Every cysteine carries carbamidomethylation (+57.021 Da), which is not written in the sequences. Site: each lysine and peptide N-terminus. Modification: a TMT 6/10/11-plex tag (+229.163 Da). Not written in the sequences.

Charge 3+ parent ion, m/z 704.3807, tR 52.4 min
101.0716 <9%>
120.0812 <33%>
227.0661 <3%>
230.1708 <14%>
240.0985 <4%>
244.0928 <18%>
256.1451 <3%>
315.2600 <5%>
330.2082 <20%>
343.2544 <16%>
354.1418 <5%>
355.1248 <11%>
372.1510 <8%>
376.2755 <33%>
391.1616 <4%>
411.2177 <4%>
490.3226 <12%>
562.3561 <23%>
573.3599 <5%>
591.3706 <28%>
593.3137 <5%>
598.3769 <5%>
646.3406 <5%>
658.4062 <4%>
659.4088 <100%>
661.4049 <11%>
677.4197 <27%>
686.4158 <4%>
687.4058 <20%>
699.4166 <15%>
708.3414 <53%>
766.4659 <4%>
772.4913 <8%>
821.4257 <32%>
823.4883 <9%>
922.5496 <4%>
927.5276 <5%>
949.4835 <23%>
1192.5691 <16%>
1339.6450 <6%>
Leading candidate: DFTDIQQDFLPWK
How sure: 99%
Also possible: nothing close
Mods: only the fixed ones; Monoisotopic mass: 2110.1141 Da; Precursor error: +2.9 ppm; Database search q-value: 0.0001; Protein: Metastasis-associated protein MTA1 (Mta1, Q62599); Organism: Rattus norvegicus; Observed mass: 2110.120 Da; Residues whose order the peaks leave open: D1-T3, Q7-D8
Fragment annotation:
659.4088 → y3
708.3414 → b4
120.0812 → immonium F
376.2755 → y1
821.4257 → b5
949.4835 → b6
562.3561 → y2
330.2082 → y3(2+)
244.0928 → internal QD
1192.5691 → b8
230.1708 → intact tag
101.0716 → immonium Q
772.4913 → y4
372.1510 → internal QQD
1339.6450 → b9
593.3137 → b3
391.1616 → internal QDF
Likely also present: VAPTPAGVFIDIPISNIR (3+, m/z 703.75): b4 598.3769, y6 699.4166, b6 766.4659, b7 823.4883, y8 927.5276

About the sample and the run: The origin of the sample is Rattus norvegicus. Sample conditions: material: adenohypophysis; multiplexed conditions: negative control and GnRH (gonadorelin) treated. The proteins underwent trypsin digestion. Mass spectrometer Q Exactive HF, fragmentation HCD.